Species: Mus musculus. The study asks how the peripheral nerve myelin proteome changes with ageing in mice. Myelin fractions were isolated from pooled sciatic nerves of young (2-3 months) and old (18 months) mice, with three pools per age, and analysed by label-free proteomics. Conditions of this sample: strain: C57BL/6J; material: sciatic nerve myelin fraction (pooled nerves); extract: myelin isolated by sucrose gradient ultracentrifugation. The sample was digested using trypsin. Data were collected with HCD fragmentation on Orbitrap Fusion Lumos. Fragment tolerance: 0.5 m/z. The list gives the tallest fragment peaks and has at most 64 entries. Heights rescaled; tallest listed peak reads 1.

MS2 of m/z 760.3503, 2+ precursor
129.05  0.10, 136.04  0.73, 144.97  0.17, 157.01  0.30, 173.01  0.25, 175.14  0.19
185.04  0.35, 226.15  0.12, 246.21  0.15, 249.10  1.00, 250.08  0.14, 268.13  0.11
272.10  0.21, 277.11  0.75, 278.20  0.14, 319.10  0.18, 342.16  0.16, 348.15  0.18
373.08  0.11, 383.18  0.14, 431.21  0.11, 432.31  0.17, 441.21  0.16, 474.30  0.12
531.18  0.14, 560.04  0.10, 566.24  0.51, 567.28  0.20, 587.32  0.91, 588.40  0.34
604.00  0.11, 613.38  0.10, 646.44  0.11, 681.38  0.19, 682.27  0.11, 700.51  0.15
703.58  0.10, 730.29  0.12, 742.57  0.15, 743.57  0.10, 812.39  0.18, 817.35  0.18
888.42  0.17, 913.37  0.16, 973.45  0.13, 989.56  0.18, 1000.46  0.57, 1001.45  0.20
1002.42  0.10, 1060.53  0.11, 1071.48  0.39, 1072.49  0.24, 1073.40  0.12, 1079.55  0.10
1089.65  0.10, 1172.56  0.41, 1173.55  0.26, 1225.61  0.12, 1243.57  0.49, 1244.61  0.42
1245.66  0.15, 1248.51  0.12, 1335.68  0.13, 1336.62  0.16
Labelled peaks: 246.21 y2+ +VK; 587.32 y5+ +PDE; 700.51 y6+ +I; 973.45 y9+ +GSE; 1248.51 y12+ +GCD; 1335.68 y13+ +S; 185.04 b2+ +LA; 272.10 b3+ +S; 432.31 b5+ +GC; 604.00 b7+ +DG; 129.05 y1-H2O+; 812.39 y7-NH3+; 157.01 a2+; 588.40 y5+ M+1
Interpretation: LASGCDGSEIPDEVK [high, 99%]
PTMs: none
Chemical formula: C62H102N16O26S
Monoisotopic mass: 1518.6872 Da
Matched intensity: 23%
Cleavages seen: 8 of 14
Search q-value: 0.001
Source protein: STE20/SPS1-related proline-alanine-rich protein kinase (Stk39, Q9Z1W9)
Location: 532-546
Measured neutral mass: 1518.686 Da